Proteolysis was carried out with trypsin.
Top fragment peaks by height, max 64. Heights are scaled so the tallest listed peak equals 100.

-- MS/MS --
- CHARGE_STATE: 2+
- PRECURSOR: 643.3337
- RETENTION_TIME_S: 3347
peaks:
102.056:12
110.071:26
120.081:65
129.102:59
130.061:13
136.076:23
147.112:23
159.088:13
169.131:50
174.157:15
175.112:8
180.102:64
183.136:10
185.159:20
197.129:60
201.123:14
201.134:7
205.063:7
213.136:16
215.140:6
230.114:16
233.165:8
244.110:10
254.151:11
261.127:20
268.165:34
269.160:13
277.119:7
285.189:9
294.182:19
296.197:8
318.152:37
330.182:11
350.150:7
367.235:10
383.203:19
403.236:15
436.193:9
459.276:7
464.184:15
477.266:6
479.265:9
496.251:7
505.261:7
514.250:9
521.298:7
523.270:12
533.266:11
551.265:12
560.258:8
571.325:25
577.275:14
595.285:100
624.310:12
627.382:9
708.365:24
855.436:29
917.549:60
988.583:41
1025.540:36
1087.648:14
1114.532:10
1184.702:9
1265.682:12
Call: LM(+15.99)GLFLPDGGHL (99%)
Mods: oxidation on M2
Elemental formula: C59H92N14O16S
Explained intensity: 37%
Cleavages seen: 7 of 11
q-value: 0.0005
What each peak is:
m/z 110.071: H immonium
m/z 120.081: F immonium
m/z 197.129: b2-CH4SO
m/z 254.151: b3-CH4SO
m/z 261.127: b2
m/z 269.160: y2
m/z 318.152: b3
m/z 367.235: b4-CH4SO
m/z 383.203: y4
m/z 577.275: y6-H2O
m/z 595.285: y6
m/z 627.382: b6-CH4SO
m/z 708.365: y7
m/z 855.436: y8
m/z 1025.540: y10